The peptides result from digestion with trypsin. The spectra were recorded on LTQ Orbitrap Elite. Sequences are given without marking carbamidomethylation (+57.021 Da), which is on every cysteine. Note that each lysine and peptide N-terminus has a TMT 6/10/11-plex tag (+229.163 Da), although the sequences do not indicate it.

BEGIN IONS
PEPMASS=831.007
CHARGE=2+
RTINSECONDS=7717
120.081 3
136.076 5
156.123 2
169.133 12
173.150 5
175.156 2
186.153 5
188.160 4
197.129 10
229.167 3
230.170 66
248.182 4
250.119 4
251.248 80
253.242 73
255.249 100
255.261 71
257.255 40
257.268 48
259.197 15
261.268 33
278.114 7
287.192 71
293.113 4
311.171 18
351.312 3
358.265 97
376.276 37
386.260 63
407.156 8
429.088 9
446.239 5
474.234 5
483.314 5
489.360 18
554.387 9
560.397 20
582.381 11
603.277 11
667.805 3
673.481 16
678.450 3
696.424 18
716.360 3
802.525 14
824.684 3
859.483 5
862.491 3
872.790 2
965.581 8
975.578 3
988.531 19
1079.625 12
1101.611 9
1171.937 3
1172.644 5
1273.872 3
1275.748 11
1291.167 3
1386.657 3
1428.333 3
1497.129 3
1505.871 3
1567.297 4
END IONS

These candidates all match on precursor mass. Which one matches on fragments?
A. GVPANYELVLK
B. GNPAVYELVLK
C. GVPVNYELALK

The answer is C, GVPVNYELALK. Matched fragment ions of the b and y series: 7 for A, 4 for B and 17 for C.

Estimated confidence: confident, 99%
Marked peaks:
* 358.27 = a2
* 287.19 = b1
* 230.17 = whole tag
* 386.26 = b2
* 376.28 = y1
* 560.40 = y3
* 988.53 = b7
* 311.17 = int. PVN
* 696.42 = b5
* 489.36 = y2
* 673.48 = y4
* 259.20 = a1
* 802.53 = y5
* 1079.63 = y7
* 1275.75 = y9
* 603.28 = int. PVNYE
* 582.38 = b4
* 1101.61 = b8
* 554.39 = a4
* 965.58 = y6
* 407.16 = int. NYE
* 136.08 = immonium Y
* 859.48 = b6
* 483.31 = b3
* 474.23 = int. PVNY
* 1172.64 = b9
* 716.36 = int. PVNYEL